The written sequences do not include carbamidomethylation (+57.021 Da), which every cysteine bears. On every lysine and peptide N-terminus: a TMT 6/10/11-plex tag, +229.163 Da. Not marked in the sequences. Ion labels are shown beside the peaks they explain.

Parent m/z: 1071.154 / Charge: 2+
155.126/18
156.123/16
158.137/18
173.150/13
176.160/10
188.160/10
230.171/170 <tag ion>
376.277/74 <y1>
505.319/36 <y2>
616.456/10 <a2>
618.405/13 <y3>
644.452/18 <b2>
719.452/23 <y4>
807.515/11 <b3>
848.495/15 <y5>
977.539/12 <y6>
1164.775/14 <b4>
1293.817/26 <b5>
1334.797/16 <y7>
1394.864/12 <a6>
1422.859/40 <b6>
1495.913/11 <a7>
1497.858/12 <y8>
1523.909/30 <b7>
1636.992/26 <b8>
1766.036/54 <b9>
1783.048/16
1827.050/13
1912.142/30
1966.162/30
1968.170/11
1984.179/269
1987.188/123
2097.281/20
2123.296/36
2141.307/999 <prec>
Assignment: GKYKEETIEK
Reliability: almost certain
Modifications: only the fixed ones | Molecular formula: C86[13C]16H169N17[15N]4O27 | Theoretical neutral mass: 2140.2915 Da | Explained intensity: 72% | Bond coverage: 8 of 9 | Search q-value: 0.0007 | Organism: Homo sapiens

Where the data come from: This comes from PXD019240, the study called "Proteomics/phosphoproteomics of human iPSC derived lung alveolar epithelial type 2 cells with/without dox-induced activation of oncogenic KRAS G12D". The sample was taken from Homo sapiens. Recorded for this sample: strain: iPSC line with NKX2-1 GFP and SFTPC tdTomato reporters; material: iPSC-derived alveolar epithelial type 2 cells; genotype: doxycycline-inducible KRAS G12D in AAVS1; extract: whole proteome; tmt mix: doxycycline vs vehicle. For digestion, trypsin was used. Data were collected on Q Exactive HF-X. Multiply charged fragments may be listed at their singly charged m/z, since the data were charge-deconvoluted.